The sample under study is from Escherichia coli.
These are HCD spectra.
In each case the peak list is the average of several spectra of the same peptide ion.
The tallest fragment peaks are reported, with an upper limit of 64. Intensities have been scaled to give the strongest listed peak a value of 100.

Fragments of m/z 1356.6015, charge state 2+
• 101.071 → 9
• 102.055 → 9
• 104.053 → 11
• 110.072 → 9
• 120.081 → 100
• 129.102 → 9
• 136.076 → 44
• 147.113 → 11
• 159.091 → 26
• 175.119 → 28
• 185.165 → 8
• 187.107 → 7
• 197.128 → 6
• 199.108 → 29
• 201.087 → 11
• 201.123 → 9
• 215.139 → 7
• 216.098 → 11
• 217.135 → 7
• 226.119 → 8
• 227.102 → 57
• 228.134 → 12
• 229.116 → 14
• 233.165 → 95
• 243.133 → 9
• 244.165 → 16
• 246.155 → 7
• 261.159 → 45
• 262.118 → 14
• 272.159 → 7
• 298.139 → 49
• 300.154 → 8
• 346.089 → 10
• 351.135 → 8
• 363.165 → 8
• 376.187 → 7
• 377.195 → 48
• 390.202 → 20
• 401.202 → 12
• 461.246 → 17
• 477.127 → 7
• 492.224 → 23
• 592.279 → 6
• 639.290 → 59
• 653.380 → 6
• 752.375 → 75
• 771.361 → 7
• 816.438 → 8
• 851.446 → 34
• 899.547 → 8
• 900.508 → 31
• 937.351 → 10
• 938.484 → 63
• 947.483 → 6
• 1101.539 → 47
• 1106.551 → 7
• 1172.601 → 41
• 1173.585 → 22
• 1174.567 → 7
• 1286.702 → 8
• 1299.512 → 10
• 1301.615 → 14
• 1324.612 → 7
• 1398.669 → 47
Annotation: 175.119 -> y1 +R; 246.155 -> y2 +A; 377.195 -> y3 +M; 492.224 -> y4 +D; 639.290 -> y5 +F; 752.375 -> y6 +L; 851.446 -> y7 +V; 938.484 -> y8 +S; 1101.539 -> y9 +Y; 1301.615 -> y11 +EA; 1398.669 -> y12 +P; 261.159 -> b2 +FI; 390.202 -> b3 +E; 461.246 -> b4 +A; 233.165 -> a2; 1324.612 -> precursor-CH4SO++; 187.107 -> SV internal; 199.108 -> TP internal; 201.087 -> EA internal; 215.139 -> IE-CO internal; 216.098 -> NT internal; 227.102 -> PE internal; 243.133 -> IE internal; 262.118 -> FN internal; 298.139 -> PEA internal; 363.165 -> FNT internal; 376.187 -> LFD internal; 102.055 -> imm. E; 104.053 -> imm. M; 120.081 -> imm. F; 136.076 -> imm. Y
Assignment: FIEAM[Oxidation]NDDFNTPEAYSVLFDMAR (confident, 99%)
Elemental formula: C120H174N28O40S2
Explained intensity: 73%
Bonds covered: 14 of 22
Stretches of unproven order: F1-I2, M5-T11, E13-A14